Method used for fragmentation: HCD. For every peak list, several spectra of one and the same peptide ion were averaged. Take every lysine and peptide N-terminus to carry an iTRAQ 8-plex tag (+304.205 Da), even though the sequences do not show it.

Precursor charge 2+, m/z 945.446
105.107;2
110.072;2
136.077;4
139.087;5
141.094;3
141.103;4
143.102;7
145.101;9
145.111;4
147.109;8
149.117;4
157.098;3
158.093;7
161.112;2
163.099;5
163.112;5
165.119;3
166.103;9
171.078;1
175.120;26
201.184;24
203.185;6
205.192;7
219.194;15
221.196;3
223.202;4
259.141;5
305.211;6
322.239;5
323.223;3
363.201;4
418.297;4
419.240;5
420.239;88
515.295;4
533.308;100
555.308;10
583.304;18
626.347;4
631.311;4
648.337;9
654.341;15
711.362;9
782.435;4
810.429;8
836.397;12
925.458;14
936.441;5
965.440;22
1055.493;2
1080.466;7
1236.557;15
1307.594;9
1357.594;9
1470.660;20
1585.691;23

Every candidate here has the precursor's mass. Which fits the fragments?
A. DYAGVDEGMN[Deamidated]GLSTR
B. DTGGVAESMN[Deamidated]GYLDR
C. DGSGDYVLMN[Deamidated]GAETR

(A)

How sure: secure
Fragment ions: 136.077 immonium Y | 157.098 int(GV) | 158.093 y1-NH3+ | 175.120 y1+ | 259.141 y2-NH3+ | 305.211 tag ion | 363.201 y3+ | 420.239 b1+ | 515.295 y5-H2O+ | 533.308 y5+ | 555.308 a2+ | 583.304 b2+ | 626.347 a3+ | 631.311 y6-NH3+ | 648.337 y6+ | 654.341 b3+ | 711.362 b4+ | 782.435 a5+ | 810.429 b5+ | 836.397 y8+ | 925.458 b6+ | 936.441 precursor-H2O++ | 965.440 y9+ | 1080.466 y10+ | 1236.557 y12+ | 1307.594 y13+ | 1357.594 b10+ | 1470.660 y14+